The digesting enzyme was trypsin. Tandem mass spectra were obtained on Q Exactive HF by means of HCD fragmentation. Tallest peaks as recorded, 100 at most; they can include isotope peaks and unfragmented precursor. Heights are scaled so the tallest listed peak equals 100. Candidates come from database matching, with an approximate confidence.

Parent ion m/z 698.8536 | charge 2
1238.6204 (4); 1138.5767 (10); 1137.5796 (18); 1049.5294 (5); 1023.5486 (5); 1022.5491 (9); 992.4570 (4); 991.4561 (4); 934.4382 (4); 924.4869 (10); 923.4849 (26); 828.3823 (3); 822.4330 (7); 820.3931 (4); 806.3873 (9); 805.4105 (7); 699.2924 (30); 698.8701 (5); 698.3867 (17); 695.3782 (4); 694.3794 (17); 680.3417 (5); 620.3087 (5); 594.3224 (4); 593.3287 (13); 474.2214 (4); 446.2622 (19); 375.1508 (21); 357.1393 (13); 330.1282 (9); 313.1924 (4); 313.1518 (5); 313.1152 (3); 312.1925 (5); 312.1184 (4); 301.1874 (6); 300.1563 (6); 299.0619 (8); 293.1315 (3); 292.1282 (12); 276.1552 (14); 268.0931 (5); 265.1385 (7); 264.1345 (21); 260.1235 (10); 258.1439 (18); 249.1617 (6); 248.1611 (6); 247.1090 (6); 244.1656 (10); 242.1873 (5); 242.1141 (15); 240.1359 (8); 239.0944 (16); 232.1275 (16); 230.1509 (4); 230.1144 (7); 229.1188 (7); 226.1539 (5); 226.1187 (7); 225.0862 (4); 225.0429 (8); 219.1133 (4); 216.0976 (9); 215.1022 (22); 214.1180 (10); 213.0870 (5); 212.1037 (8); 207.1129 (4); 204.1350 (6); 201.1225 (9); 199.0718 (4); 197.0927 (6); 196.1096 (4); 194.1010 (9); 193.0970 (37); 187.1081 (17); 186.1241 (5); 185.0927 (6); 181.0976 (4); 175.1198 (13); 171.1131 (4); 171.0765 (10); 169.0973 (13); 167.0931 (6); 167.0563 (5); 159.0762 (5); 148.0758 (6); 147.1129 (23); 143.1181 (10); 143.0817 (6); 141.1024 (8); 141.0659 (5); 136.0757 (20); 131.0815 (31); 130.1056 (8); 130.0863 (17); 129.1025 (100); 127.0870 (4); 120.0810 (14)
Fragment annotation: 120.0810 is imm(F); 129.1025 is y1-H2O; 130.0863 is y1-NH3; 130.1056 is y1-H2O iso1; 131.0815 is a1; 147.1129 is y1; 159.0762 is b1; 232.1275 is a2; 242.1141 is b2-H2O; 258.1439 is y2-H2O; 260.1235 is b2; 276.1552 is y2; 300.1563 is internal GIE; 357.1393 is b3-H2O; 375.1508 is b3; 446.2622 is y4; 474.2214 is b4; 593.3287 is y5; 694.3794 is y6; 695.3782 is y6 iso1; 805.4105 is y7-NH3; 822.4330 is y7; 923.4849 is y8; 924.4869 is y8 iso1; 1022.5491 is y9; 1023.5486 is y9 iso1; 1137.5796 is y10; 1138.5767 is y10 iso1; 1238.6204 is y11
Peptide candidates:
- [Carbamidomethyl]-TTDVTQTFGIEK: 0.85
Modified residues: carbamidomethylation on the N-terminus; Elemental formula: C60H97N15O23; Share of listed intensity explained: 45%; Bond coverage: 10 of 11; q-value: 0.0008; Measured neutral mass: 1395.693 Da